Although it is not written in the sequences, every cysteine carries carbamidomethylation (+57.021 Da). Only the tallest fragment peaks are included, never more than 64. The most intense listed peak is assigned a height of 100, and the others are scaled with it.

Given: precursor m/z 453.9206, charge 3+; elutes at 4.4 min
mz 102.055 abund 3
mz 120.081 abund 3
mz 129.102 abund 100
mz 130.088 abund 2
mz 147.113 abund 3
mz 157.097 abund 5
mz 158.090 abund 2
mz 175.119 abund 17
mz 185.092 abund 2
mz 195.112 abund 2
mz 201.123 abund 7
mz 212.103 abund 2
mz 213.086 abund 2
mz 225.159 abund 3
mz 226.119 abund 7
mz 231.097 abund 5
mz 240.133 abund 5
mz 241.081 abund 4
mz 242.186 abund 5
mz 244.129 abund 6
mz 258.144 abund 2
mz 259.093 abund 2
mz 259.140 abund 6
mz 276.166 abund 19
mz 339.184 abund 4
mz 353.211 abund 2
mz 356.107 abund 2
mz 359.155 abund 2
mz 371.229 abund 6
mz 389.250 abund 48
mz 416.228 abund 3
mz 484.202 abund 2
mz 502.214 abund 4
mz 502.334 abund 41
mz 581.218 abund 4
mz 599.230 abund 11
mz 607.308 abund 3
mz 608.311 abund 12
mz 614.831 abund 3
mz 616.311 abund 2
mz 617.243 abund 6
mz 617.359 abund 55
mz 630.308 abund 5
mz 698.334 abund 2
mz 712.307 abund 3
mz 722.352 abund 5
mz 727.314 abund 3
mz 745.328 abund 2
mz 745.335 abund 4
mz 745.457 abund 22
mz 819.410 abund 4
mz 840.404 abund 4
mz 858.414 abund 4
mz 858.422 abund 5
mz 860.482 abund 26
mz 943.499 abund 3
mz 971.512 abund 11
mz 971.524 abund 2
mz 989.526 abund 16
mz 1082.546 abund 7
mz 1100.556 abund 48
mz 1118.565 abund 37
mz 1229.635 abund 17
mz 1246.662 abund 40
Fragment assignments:
  617.359 y5
  1100.556 y9-H2O
  389.250 y3
  502.334 y4
  1246.662 y10
  1118.565 y9
  860.482 y7
  745.457 y6
  276.166 y2
  1229.635 y10-NH3
  175.119 y1
  989.526 y8
  971.512 b8
  259.140 y2-NH3
  371.229 b3
  244.129 internal-DK
  240.133 internal-KE-H2O
  858.422 b7
  231.097 internal-EE-CO
  242.186 b2
  241.081 internal-EE-H2O
  840.404 b7-H2O
  502.214 internal-KEED
  416.228 y10^3
  102.055 imm E
  614.831 y10-H2O^2
  225.159 b2-NH3
  259.093 internal-EE
  158.090 y1-NH3
  258.144 internal-KE
  359.155 internal-DKD
Rank 1: LKEEDKDIITR, probability 0.99
Explained intensity: 67%; Bond coverage: 10 of 10; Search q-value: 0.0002; Measured neutral mass: 1358.740 Da

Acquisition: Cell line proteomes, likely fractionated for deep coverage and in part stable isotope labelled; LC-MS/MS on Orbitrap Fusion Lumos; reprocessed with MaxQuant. Proteins were subjected to digestion with trypsin. The mass spectrometer was Orbitrap Fusion Lumos.